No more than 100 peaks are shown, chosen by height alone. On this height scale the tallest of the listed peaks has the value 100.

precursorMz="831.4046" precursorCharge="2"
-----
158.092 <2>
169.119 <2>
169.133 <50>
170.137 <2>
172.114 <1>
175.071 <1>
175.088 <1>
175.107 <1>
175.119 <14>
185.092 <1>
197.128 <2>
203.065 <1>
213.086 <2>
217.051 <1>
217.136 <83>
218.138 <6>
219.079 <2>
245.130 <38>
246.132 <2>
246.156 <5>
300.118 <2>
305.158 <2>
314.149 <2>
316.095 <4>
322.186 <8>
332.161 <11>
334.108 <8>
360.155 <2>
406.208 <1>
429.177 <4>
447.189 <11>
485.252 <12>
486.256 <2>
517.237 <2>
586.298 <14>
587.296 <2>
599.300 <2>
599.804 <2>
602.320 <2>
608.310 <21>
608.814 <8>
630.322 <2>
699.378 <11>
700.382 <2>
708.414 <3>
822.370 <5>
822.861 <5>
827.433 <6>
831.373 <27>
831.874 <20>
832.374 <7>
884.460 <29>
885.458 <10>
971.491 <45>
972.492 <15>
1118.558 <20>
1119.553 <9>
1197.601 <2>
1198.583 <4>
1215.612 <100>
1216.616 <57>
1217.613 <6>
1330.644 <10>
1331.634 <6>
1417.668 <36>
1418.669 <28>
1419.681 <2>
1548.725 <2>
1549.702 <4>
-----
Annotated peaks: no ion series assigned
Best hit: unassigned
Neutral mass: 1660.795 Da

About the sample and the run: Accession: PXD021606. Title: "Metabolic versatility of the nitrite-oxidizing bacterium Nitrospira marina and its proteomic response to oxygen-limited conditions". The sample was sourced from Nitrospira marina Nb-295. Conditions of this sample: strain: Nb-295; material: cells. Proteolysis: trypsin. Instrument | Q Exactive.